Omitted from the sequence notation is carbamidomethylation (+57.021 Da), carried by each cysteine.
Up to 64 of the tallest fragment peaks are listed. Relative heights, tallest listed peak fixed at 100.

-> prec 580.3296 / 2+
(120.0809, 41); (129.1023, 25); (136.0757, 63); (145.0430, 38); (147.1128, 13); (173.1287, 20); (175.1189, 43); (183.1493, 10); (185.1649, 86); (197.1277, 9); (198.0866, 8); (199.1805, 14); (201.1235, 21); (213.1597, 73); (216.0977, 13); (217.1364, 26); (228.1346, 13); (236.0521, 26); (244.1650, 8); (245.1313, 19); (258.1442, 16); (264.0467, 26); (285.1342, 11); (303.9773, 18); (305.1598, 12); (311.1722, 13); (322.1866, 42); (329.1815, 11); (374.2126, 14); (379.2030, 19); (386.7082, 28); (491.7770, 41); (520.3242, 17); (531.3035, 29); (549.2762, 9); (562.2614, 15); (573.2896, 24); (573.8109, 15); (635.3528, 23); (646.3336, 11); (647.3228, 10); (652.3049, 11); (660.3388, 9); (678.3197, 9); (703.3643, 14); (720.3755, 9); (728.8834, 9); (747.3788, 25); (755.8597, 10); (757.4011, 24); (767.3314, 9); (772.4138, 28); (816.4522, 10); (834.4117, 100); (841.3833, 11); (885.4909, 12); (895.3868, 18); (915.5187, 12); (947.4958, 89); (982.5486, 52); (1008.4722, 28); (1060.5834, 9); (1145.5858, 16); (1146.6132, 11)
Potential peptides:
1. VLISTDVWAR | confident
Mods: none; Bonds covered: 7 of 9; Protein match: Eukaryotic initiation factor 4A-III (EIF4A3, P38919); Residues: 330-339; Taxon: Homo sapiens; Precursor neutral mass: 1158.645 Da
Assigned peaks:
| m/z | ion |
|---|---|
| 175.1189 | y1 |
| 185.1649 | a2 |
| 213.1597 | b2 |
| 531.3035 | y4 |
| 646.3336 | y5 |
| 747.3788 | y6 |
| 834.4117 | y7 |
| 947.4958 | y8 |
| 1060.5834 | y9 |
Likely also present: AGVAFFHLQDYDQAR, 3+, precursor 579.95. Ions: b3 228.1346, y3 374.2126, y5 652.3049, y6 767.3314, y7 895.3868, y8 1008.4722

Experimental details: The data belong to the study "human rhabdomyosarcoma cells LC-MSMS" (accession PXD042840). Organism: Homo sapiens. Sample details: run type: blank. Protease: trypsin. Precursors were fragmented using HCD; instrument: Q Exactive HF.